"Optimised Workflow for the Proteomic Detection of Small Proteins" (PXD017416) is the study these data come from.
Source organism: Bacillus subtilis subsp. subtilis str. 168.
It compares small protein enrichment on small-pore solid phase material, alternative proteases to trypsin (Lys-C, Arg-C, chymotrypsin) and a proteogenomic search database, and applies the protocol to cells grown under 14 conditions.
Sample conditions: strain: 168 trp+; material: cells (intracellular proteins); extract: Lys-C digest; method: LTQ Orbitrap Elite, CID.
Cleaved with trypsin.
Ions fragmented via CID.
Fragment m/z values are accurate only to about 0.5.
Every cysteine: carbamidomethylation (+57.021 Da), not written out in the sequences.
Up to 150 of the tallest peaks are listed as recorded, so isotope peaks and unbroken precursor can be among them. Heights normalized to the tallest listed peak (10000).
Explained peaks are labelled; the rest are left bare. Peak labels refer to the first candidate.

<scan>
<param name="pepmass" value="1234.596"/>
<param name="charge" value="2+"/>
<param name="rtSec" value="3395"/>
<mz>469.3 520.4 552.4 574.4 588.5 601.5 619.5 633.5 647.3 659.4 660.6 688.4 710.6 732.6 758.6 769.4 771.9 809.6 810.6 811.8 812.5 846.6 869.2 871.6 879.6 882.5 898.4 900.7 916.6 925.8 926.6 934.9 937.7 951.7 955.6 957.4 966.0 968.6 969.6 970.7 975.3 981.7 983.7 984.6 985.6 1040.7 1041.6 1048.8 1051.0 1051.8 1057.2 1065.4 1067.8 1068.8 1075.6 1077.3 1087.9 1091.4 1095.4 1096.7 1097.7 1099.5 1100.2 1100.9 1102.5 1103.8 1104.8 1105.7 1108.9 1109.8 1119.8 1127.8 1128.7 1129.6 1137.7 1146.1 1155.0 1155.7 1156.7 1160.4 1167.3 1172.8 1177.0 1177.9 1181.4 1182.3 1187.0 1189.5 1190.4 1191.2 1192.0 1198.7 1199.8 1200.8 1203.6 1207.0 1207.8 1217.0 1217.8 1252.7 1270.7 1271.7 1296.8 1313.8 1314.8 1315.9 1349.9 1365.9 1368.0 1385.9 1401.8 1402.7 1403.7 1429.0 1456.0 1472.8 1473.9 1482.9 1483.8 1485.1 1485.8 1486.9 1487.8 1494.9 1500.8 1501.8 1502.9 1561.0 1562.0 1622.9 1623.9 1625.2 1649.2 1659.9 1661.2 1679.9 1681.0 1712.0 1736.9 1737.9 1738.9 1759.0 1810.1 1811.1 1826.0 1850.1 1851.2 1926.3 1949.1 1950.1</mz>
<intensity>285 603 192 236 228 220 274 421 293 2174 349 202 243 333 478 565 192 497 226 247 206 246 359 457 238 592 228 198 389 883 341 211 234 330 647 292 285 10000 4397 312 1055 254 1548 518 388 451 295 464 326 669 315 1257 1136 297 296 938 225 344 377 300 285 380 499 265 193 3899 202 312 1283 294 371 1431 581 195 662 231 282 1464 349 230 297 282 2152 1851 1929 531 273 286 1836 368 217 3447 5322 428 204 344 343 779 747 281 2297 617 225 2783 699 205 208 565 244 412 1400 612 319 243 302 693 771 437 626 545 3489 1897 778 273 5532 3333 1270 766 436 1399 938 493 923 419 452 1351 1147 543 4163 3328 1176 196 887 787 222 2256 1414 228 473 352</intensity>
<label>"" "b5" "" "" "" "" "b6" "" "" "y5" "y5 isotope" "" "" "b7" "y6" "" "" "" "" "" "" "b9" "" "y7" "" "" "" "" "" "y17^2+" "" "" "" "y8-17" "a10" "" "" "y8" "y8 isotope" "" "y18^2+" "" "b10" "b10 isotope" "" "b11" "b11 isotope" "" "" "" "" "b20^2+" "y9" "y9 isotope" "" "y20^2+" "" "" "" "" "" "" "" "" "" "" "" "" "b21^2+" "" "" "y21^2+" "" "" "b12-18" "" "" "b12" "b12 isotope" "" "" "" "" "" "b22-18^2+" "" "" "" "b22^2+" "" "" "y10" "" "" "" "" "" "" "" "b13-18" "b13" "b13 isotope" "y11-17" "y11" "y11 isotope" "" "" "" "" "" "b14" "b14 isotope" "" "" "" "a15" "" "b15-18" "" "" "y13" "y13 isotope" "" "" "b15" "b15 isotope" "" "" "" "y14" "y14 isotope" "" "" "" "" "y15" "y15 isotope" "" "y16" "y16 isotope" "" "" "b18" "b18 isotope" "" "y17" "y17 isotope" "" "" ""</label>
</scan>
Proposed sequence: DVTGFVLGGHGDDMVPLVRYSYA - 99%
Mods: none; Calculated monoisotopic mass: 2467.1842 Da; Intensity explained: 63%; Backbone bonds with an ion: 19 of 22; From protein: Malate dehydrogenase (mdh, P49814); Residues: 171-193; Species: Bacillus subtilis; Precursor neutral mass: 2467.177 Da; Order not shown by the fragments: D1-V2, G4-F5, R19-Y20